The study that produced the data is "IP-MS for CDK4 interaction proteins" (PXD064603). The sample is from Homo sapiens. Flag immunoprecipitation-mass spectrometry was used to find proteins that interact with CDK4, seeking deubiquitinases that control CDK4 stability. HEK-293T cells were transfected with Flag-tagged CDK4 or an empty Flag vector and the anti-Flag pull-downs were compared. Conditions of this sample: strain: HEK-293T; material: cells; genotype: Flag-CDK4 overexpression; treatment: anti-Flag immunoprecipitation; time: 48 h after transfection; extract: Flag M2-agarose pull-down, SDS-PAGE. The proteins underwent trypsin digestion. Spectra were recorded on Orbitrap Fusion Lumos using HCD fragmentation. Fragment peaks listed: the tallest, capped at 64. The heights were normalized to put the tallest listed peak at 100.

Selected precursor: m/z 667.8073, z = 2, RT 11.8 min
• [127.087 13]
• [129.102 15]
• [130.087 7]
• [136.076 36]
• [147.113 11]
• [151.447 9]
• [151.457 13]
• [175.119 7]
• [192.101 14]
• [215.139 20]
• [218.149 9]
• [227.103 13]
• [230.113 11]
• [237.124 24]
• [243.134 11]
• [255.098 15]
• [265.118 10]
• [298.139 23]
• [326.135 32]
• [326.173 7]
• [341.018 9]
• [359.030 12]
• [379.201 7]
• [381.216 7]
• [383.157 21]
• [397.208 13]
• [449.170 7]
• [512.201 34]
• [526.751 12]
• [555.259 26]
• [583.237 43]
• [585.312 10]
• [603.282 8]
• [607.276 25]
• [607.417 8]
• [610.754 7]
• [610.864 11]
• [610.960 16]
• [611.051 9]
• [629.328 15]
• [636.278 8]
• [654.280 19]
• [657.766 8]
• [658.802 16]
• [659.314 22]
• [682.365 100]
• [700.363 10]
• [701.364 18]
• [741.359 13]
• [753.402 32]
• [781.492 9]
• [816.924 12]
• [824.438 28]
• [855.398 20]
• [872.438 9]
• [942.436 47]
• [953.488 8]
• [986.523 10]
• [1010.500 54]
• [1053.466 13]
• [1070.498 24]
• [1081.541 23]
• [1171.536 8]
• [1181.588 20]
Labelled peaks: 129.102 (y1-H2O) | 130.087 (y1-NH3) | 136.076 (imm(Y)) | 147.113 (y1) | 218.149 (y2) | 237.124 (a2) | 265.118 (b2) | 381.216 (y3) | 526.751 (y9-H2O(2+)) | 555.259 (y4) | 658.802 (prec-H2O(2+)) | 741.359 (y6) | 855.398 (y7) | 942.436 (y8) | 1053.466 (y9-NH3) | 1070.498 (y9) | 1171.536 (y10)
Match: YTQSNSVC[Propionamide]YAK (0.90)
Formula: C57H87N15O20S | Calculated mass: 1333.5973 Da | From protein: Bifunctional purine biosynthesis protein ATIC (ATIC, P31939) | Location: 427-437 | Organism: Homo sapiens | Measured neutral mass: 1333.600 Da